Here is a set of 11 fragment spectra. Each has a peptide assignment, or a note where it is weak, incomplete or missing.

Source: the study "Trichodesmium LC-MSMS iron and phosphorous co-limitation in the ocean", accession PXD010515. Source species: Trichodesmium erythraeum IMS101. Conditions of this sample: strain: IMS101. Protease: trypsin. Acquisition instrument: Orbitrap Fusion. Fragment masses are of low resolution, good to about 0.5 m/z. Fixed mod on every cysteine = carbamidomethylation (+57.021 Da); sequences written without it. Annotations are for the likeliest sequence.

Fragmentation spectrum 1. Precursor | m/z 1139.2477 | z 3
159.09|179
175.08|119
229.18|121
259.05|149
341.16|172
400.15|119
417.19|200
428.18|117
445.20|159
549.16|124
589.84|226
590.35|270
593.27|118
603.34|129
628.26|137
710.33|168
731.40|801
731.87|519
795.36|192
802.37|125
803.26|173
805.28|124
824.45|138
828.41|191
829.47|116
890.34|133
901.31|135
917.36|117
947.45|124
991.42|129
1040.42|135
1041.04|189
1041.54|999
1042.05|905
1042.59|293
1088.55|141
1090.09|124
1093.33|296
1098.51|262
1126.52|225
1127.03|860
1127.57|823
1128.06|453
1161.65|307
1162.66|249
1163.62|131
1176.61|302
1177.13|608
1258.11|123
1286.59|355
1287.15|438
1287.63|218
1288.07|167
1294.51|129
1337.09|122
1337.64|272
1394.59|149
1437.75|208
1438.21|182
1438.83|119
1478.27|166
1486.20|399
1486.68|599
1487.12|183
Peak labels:
175.08,y1 +R
731.40,y7
828.41,y8 +P
589.84,y11^2 +PPR
1041.54,y20^2
1098.51,y21^2 +N
1127.03,y22^2 +G
1177.13,y23^2 +V
1258.11,y24^2 +Y
1287.15,y25^2 +G
1337.64,y26^2 +T
1394.59,y27^2 +N
1437.75,y28^2 +S
1486.68,y29^2 +P
991.42,y29^3
259.05,b3 +GSN
445.20,b4 +W
901.31,b9
1294.51,b25^2
1161.65,y11-17
428.18,b4-17
417.19,a4
159.09,imm W
829.47,y8 13C
1162.66,y11-17 13C
Top hit: GSNWPSNTGYVGNPGGFFN[+0.9840]GLLPPRPSVIGVTR
Assignment confidence: tentative, 55%
Also possible: anything else [tentative, 45%]
Observed mass: 3414.721 Da

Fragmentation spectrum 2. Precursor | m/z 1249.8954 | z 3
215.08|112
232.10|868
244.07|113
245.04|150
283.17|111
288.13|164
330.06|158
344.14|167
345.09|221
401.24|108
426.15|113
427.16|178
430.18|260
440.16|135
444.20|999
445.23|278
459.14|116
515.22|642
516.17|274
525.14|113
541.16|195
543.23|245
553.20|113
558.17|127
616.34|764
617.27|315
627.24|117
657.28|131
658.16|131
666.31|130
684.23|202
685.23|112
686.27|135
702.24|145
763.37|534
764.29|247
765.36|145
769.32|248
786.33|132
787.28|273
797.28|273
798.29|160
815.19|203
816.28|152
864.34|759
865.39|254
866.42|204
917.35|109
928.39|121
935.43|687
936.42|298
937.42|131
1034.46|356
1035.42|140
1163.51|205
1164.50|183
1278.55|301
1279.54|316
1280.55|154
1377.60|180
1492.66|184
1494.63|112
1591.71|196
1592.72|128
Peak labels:
232.10,y2 +GR
444.20,y4 +PD
515.22,y5 +A
616.34,y6 +T
763.37,y7 +F
864.34,y8 +T
935.43,y9 +A
1034.46,y10 +V
1163.51,y11 +E
1278.55,y12 +D
1377.60,y13 +V
1492.66,y14 +D
1591.71,y15 +V
245.04,b2 +ED
702.24,b7
815.19,b8 +I
928.39,b9 +I
215.08,y2-17
426.15,y4-18
427.16,y4-17
917.35,y9-18
627.24,b6-18
684.23,b7-18
797.28,b8-18
787.28,a8
330.06,y3-17 or a3
445.23,y4 13C
516.17,y5 13C
617.27,y6 13C
764.29,y7 13C
865.39,y8 13C
936.42,y9 13C
1035.42,y10 13C
1164.50,y11 13C
1592.72,y15 13C
Top hit: EDLN[+0.9840]GDGIINEGEQDIDGDGVVDVDEVATFTAPDGR
Assignment confidence: fairly confident, 85%
Also possible: anything else [doubtful, 15%]
Modified residues: deamidation on N4
Precursor mass error: +2.4 ppm
Bond coverage: 17 of 35
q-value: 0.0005
Observed mass: 3746.664 Da

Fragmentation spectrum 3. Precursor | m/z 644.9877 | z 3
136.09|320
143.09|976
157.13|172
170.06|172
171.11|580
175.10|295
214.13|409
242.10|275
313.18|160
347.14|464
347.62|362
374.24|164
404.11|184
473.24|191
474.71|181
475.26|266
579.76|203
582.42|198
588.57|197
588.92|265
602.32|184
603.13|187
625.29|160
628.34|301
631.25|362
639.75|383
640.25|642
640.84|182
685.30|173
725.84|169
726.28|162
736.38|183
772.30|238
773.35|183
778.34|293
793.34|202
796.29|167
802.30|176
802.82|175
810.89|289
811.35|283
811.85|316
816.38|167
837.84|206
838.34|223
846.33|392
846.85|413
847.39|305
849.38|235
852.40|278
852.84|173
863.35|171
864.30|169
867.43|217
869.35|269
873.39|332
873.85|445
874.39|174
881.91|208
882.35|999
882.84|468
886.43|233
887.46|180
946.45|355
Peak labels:
175.10,y1 +R
685.30,y5
772.30,y6 +S
886.43,y7 +N
725.84,y13^2
810.89,y15^2 +GI
846.85,y16^2 +A
882.35,y17^2 +A
171.11,b2 +AV
242.10,b3 +A
313.18,b4 +A
863.35,b10
143.09,a2
214.13,a3
157.13,y1-18 or b4^2
136.09,imm Y
Top hit: AVAAGIGDIGLANSYYLAR and a calcium ion in place of two protons (+37.947 Da), position not fixed by the fragments
Assignment confidence: fairly confident, 90%
Also possible: none
Observed mass: 1931.941 Da

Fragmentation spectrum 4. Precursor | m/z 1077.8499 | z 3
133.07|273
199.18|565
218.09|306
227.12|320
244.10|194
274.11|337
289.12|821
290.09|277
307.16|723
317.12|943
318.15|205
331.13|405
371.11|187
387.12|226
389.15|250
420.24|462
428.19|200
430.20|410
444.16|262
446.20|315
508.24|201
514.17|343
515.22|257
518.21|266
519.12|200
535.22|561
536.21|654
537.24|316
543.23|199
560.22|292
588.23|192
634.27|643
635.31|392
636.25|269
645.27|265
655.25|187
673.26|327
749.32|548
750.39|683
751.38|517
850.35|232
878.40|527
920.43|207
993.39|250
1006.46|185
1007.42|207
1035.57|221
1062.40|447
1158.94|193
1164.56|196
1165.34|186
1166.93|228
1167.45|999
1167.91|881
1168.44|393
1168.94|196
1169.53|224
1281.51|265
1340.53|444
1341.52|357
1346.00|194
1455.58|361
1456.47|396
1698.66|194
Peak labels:
307.16,y2 +CK
420.24,y3 +I
535.22,y4 +D
634.27,y5 +V
749.32,y6 +D
1006.46,y9 +SGI
1169.53,y10 +Y
1340.53,y12 +GN
1455.58,y13 +N[+0.9840]
1698.66,y15 +DK
850.35,y15^2
1167.45,y21^2
227.12,b2 +LI
387.12,b3 +C
444.16,b4 +G
543.23,b5 +V
289.12,y2-18
518.21,y4-17
1007.42,y18-18^2
655.25,b6-17
1035.57,b11-18
199.18,a2
1341.52,y12 13C
1456.47,y13 13C
Top hit: LICGVEGGIPGFSFVDKN[+0.9840]GNYSGIDVDICK
Assignment confidence: leaning, 70%
Also possible: LICGVEGGIPGFSFVDKNGN[+0.9840]YSGIDVDICK [doubtful, 15%]; anything else [doubtful, 15%]
Observed mass: 3230.528 Da

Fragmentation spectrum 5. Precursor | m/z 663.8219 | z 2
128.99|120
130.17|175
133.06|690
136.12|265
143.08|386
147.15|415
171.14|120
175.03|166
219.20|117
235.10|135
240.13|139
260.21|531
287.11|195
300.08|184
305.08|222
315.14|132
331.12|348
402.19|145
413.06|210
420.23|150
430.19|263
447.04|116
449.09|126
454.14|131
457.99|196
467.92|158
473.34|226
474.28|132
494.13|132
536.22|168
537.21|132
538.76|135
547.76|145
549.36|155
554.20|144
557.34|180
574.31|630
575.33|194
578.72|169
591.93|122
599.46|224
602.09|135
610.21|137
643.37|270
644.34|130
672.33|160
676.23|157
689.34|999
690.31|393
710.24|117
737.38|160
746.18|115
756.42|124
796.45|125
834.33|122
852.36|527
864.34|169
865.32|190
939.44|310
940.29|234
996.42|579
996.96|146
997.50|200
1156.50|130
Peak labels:
147.15,y1 +K
260.21,y2 +I
473.34,y4 +NV
574.31,y5 +T
689.34,y6 +N[+0.9840]
852.36,y7 +Y
939.44,y8 +S
996.42,y9 +G
1156.50,y10 +C
578.72,y10^2
171.14,b2 +GL
331.12,b3 +C
128.99,y1-18
557.34,y5-17
672.33,y6-17
143.08,a2
610.21,a6
136.12,imm Y
575.33,y5 13C
690.31,y6 13C
940.29,y8 13C
Top hit: GLCGSYN[+0.9840]TNVIK
Assignment confidence: leaning, 65%
Also possible: GLCGSYNTN[+0.9840]VIK [doubtful, 35%]
Observed mass: 1325.629 Da

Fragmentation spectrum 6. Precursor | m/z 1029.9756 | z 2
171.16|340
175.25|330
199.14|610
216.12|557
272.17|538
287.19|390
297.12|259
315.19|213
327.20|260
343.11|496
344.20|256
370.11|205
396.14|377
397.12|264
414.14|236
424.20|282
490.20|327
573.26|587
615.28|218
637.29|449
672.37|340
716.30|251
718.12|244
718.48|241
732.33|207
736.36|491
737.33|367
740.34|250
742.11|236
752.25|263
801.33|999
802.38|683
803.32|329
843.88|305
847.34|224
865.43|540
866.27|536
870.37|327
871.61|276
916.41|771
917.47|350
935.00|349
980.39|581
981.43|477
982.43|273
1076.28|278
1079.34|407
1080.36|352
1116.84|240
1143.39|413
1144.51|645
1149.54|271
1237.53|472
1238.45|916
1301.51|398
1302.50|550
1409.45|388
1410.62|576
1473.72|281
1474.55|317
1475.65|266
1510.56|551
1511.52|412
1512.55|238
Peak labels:
175.25,y1 +R
272.17,y2 +P
343.11,y3 +A
490.20,y4 +M[+15.9949]
637.29,y5 +F
736.36,y6 +V
865.43,y7 +E
980.39,y8 +N[+0.9840]
1143.39,y9 +Y
1301.51,y11 +GT
1473.72,y13 +GD
199.14,b2 +VV
414.14,b4 +SQ
916.41,b10
1079.34,b11 +Y
847.34,y7-18
396.14,b4-18
740.34,b8-18
171.16,a2
615.28,a7
917.47,b10 13C
1080.36,b11 13C
1474.55,y13 13C
Top hit: VVSQATGDGTYN[+0.9840]EVFM[+15.9949]APR
Assignment confidence: fairly confident, 90%
Also possible: none
Modified residues: deamidation on N12 and oxidation on M16
Precursor mass error: +0.1 ppm
Bond coverage: 13 of 18
Observed mass: 2057.937 Da

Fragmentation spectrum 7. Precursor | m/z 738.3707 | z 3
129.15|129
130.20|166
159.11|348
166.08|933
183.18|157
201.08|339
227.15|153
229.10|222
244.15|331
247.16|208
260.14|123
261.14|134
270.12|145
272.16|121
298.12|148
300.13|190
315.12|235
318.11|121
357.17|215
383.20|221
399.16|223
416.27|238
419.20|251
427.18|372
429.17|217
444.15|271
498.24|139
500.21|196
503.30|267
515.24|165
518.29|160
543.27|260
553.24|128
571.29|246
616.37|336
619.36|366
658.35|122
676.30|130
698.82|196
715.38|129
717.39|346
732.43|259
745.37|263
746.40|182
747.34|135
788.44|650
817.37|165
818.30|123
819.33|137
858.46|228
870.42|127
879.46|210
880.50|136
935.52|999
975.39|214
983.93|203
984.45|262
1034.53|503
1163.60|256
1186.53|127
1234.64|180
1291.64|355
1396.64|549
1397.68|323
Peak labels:
261.14,y2 +NK
318.11,y3 +G
419.20,y4 +T
518.29,y5 +V
619.36,y6 +T
732.43,y7 +I
879.46,y8 +F
1186.53,y11 +GD[+21.9819]L
1396.64,y13 +PL
698.82,y13^2
870.42,y17^2
935.52,y18^2 +M
984.45,y19^2 +P
247.16,b2 +VM[+15.9949]
817.37,b8
129.15,y1-18
244.15,y2-17
300.13,y3-18
500.21,y5-18
715.38,y7-17
229.10,b2-18
880.50,y8 13C
1397.68,y13 13C
Top hit: VM[+15.9949]PMAEAAPLGDLFITVTGNK, carrying a sodium ion in place of a proton (+21.982 Da) at an undetermined site
Assignment confidence: fairly confident, 85%
Also possible: anything else [doubtful, 15%]
Observed mass: 2212.090 Da

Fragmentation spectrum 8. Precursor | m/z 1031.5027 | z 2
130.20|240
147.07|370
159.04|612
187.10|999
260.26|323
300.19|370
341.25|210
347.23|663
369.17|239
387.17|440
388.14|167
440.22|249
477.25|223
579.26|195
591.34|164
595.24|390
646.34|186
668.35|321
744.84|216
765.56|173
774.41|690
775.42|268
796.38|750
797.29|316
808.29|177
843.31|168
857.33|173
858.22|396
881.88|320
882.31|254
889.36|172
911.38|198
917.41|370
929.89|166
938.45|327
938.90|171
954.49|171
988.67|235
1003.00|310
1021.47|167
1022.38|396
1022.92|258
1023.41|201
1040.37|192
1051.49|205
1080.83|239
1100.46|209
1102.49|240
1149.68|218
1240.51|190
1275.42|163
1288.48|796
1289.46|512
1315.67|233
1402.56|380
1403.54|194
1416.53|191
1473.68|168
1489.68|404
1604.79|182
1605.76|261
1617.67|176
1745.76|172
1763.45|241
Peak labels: -
Top hit: no confident match
Observed mass: 2060.991 Da

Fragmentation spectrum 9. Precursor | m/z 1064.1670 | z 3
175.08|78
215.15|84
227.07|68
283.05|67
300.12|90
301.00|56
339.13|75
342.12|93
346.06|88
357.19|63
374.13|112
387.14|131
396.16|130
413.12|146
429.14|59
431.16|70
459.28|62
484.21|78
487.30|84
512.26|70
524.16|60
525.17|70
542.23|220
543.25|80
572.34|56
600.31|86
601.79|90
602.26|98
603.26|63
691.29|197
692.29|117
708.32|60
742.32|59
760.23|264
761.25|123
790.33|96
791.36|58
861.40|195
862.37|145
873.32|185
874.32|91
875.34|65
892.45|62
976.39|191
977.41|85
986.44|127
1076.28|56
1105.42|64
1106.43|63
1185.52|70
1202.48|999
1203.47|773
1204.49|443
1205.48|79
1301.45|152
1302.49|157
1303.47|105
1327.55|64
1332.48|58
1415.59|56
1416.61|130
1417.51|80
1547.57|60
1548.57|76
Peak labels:
175.08,y1 +R
691.29,y6
346.06,y6^2
790.33,y7 +V
861.40,y8 +A
431.16,y8^2
976.39,y9 +D
1105.42,y10 +E
1202.48,y11 +P
602.26,y11^2
1416.61,y13 +DV
357.19,b3 +EIN
542.23,b5 +GQ
1301.45,b11
1185.52,y11-17
339.13,b3-18
396.16,b4-18
524.16,b5-18
525.17,b5-17
215.15,a2
543.25,b5 13C
692.29,y6 13C
791.36,y7 13C
977.41,y9 13C
1203.47,y11 13C
1417.51,y13 13C
Top hit: EINGQPCEPFELLVM[+15.9949]DVPEDAVGGCIER at M+1
Assignment confidence: tentative, 60%
Also possible: EINGQ[+0.9840]PCEPFELLVM[+15.9949]DVPEDAVGGCIER [doubtful, 15%]; EIN[+0.9840]GQPCEPFELLVM[+15.9949]DVPEDAVGGCIER [doubtful, 10%]
Observed mass: 3189.479 Da (M+1 peak)

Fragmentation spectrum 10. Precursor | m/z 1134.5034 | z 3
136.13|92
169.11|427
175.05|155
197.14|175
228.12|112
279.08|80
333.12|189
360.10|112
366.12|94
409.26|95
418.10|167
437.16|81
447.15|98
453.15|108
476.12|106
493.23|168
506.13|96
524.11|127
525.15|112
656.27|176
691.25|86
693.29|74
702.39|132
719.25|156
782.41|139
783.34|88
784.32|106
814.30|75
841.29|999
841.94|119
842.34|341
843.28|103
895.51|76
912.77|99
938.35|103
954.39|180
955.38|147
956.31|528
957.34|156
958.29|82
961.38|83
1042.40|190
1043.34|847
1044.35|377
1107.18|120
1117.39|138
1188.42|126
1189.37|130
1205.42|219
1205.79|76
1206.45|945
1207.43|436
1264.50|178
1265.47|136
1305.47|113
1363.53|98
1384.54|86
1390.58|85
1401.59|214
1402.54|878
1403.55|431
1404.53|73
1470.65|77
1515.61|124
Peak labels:
175.05,y1 +R
333.12,y3 +GT
493.23,y4 +C
656.27,y5 +Y
784.32,y6 +Q
841.29,y7 +G
956.31,y8 +N[+0.9840]
1043.34,y9 +S
1206.45,y10 +Y
1305.47,y11 +V
1402.54,y12 +P
1515.61,y13 +L
1390.58,y24^2
409.26,b4
524.11,b5 +D
476.12,y4-17
938.35,y8-18
1188.42,y10-18
1189.37,y10-17
1384.54,y12-18
228.12,b3-18
506.13,b5-18
136.13,imm Y
957.34,y8 13C
1044.35,y9 13C
1207.43,y10 13C
1403.55,y12 13C
Top hit: ASSYDVFYTAHVQNMGDLPVYSN[+0.9840]GQYCGTR
Assignment confidence: confident, 98%
Also possible: none
Modified residues: deamidation on N23
Precursor mass error: +3.5 ppm
Bond coverage: 15 of 29
Observed mass: 3400.488 Da

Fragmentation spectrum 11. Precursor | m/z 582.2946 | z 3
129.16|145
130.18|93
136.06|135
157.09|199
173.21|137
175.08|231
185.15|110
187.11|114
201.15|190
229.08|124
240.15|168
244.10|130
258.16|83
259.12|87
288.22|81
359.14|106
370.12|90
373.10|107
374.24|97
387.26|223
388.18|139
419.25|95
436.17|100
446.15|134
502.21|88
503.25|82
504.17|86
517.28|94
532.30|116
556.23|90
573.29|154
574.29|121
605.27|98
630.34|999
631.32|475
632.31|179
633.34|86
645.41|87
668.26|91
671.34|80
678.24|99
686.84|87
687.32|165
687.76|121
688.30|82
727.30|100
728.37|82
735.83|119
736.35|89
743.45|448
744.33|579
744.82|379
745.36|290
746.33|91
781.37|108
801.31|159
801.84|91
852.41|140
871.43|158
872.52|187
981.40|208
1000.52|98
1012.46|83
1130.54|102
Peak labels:
175.08,y1 +R
387.26,y3 +IV
573.29,y5 +AD
630.34,y6 +G
743.45,y7 +I
871.43,y8 +K
436.17,y8^2
1000.52,y9 +E
687.32,y12^2 +NEE
744.33,y13^2 +N[+0.9840]
258.16,b3 +GSL
373.10,b4 +N[+0.9840]
736.35,b14^2
157.09,y1-18
240.15,b3-18
502.21,y4 or b9^2
556.23,y5-17 or y10-18^2
727.30,b7-18 or b14-18^2
631.32,y6 13C
Top hit: GSLN[+0.9840]NEEEKIGADIVR
Assignment confidence: tentative, 60%
Also possible: GSLNN[+0.9840]EEEKIGADIVR [doubtful, 30%]
Observed mass: 1743.862 Da